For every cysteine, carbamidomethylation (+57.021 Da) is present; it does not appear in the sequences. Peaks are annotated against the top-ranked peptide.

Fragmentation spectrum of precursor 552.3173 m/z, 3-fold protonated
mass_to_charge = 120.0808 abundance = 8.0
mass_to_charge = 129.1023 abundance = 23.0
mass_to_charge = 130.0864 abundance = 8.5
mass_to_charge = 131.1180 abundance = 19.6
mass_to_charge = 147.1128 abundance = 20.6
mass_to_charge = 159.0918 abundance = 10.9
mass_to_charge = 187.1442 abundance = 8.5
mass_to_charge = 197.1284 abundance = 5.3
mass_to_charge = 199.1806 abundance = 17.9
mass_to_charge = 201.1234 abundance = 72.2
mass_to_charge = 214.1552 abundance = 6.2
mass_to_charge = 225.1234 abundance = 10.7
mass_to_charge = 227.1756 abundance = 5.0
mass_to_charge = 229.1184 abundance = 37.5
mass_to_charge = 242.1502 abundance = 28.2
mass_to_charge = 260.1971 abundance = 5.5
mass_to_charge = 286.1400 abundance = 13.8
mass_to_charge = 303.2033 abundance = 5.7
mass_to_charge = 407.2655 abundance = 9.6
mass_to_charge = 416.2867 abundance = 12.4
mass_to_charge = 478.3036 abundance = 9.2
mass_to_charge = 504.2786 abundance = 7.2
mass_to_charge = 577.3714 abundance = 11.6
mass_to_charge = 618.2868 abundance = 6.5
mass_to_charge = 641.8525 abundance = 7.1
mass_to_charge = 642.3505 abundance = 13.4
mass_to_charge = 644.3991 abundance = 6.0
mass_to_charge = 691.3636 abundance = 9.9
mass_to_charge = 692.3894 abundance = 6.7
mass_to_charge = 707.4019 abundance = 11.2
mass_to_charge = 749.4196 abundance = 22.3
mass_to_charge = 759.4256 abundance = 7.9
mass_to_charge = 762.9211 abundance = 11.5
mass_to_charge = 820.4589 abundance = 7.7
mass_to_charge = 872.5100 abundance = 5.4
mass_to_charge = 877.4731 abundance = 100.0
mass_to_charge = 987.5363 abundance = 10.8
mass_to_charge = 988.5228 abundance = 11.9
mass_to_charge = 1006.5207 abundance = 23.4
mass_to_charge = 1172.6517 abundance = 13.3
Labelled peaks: {"147.1128": "y1 +K", "303.2033": "y3 +GV", "416.2867": "y4 +L", "644.3991": "y6 +LD", "759.4256": "y7 +D", "872.5100": "y8 +L", "987.5363": "y9 +D", "1172.6517": "y11 +GK", "707.4019": "y13^2 +IQ", "242.1502": "b2 +IQ", "129.1023": "y1-H2O", "130.0864": "y1-NH3", "641.8525": "y12-H2O^2", "642.3505": "y12-NH3^2", "762.9211": "y14-NH3^2", "225.1234": "b2-NH3", "214.1552": "a2", "286.1400": "internal DLG"}
Candidate peptides:
  IQIQGKDLDLDLGVK (prob. 99%)
Precursor error: -0.0 ppm | Explained intensity: 34% | Cleavages seen: 9 of 14 | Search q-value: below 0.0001 | Source protein: Sex hormone-binding globulin (shbg, Q5MNV9) | Residues: 369-383 | Order not shown by the fragments: I1-Q2, I3-Q4, G5-K6, L10-D11, G13-V14

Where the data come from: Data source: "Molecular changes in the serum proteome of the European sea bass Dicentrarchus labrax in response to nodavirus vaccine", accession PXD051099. Origin (species): Dicentrarchus labrax. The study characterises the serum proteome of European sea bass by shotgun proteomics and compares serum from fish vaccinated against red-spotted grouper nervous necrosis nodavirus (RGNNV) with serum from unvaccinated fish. The sample: material: blood serum. Proteolysis: trypsin. Measurements were performed with Orbitrap Exploris 480 as the instrument.